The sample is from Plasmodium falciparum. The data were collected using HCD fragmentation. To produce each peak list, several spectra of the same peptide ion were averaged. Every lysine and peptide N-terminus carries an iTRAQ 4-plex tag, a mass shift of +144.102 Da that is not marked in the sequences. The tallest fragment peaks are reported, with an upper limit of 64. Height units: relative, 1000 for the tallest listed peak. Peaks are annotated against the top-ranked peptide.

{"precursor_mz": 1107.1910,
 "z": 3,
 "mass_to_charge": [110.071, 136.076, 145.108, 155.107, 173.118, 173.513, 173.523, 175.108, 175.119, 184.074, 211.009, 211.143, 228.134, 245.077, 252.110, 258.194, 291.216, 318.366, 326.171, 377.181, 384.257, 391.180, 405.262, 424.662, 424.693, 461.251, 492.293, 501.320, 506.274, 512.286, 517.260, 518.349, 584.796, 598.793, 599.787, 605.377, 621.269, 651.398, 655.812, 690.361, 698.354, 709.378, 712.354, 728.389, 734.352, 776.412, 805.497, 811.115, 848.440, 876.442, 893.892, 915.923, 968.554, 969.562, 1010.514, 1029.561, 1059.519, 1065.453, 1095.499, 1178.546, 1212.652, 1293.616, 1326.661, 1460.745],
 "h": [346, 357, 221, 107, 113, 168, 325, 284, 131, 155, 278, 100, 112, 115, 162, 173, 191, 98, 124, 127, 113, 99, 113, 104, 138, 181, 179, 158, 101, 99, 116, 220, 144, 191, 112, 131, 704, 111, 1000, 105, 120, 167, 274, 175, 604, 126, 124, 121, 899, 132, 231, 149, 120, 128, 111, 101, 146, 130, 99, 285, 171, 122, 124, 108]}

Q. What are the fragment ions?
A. 175.119: y1 +R; 492.293: y4 +GFL; 605.377: y5 +L; 805.497: y7 +SL; 968.554: y8 +Y; 1326.661: y11 +DNE; 1293.616: y21++; 391.180: b2 +MD; 621.269: b4 +TE; 734.352: b5 +I; 1059.519: b8 +PID; 598.793: b9++ +H; 655.812: b10++ +N; 712.354: b11++ +I; 915.923: b14++ +YED; 211.143: internal-IP; 228.134: internal-NI; 245.077: internal-ED; 252.110: internal-HN; 326.171: internal-PID; 690.361: internal-PIDHNI; 110.071: imm. H; 136.076: imm. Y; 145.108: whole tag; 969.562: y8 isotope

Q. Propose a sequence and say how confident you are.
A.
1. MDTEIPIDHNIYEDYDNEYSLLGFLR 99%

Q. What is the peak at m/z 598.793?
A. Peak at m/z 598.793, assigned b9++: the first 9 residues (MDTEIPIDH), charge 2+.

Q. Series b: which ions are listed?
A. b2, b4, b5, b8, b9, b10, b11 and b14.